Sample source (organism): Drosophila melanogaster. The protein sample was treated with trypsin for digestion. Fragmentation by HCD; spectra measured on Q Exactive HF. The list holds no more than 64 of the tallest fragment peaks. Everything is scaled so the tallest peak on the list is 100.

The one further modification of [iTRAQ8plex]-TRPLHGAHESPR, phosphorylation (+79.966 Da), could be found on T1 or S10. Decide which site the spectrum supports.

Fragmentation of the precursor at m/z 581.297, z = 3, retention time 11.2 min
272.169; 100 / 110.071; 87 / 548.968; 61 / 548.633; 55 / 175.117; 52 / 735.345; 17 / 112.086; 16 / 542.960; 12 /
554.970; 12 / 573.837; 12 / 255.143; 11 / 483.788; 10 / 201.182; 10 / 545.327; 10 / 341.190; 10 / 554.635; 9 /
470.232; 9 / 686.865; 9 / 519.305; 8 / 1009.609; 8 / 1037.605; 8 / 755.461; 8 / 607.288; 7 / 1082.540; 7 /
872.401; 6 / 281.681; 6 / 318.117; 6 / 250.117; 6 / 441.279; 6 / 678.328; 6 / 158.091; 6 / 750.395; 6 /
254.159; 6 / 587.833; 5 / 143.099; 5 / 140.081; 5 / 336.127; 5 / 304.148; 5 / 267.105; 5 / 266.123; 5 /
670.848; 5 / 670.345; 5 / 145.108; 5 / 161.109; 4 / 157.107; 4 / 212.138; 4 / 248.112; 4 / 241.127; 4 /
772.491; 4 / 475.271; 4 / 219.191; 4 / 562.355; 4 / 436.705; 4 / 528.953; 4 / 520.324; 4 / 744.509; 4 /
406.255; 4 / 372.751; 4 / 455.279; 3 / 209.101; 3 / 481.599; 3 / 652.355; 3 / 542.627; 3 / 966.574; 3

S10 carries the modification: [iTRAQ8plex]-TRPLHGAHES[Phospho]PR. Localization to S10 is in line with b6²⁺ at 483.788, b7²⁺ at 519.305 and b7 at 1037.605; localization to T1 is not.

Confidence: very high
Ions assigned:
ion	m/z
y2	272.169
imm(H)	110.071
precursor-H3PO4³⁺+i	548.968
precursor-H3PO4³⁺	548.633
y1	175.117
y7-H3PO4	735.345
imm(R-NH3)	112.086
y2-NH3	255.143
b6²⁺	483.788
b2-NH3	545.327
y3-H3PO4	341.190
y4-H3PO4	470.232
b10-H3PO4²⁺	686.865
b7²⁺	519.305
a7	1009.609
b7	1037.605
b4-NH3	755.461
y5-H3PO4	607.288
y10-H3PO4	1082.540
y8-H3PO4	872.401
b2²⁺	281.681
y6-H3PO4	678.328
y1-NH3	158.091
y2-H2O	254.159
b8²⁺	587.833
y5-H3PO4²⁺	304.148
int. HE	267.105
int. HGA	266.123
y1-H2O	157.107
b4	772.491
b6-NH3²⁺	475.271
b2	562.355
y8-H3PO4²⁺	436.705
b1	406.255
b5²⁺	455.279
int. AH	209.101
b9²⁺	652.355
b6	966.574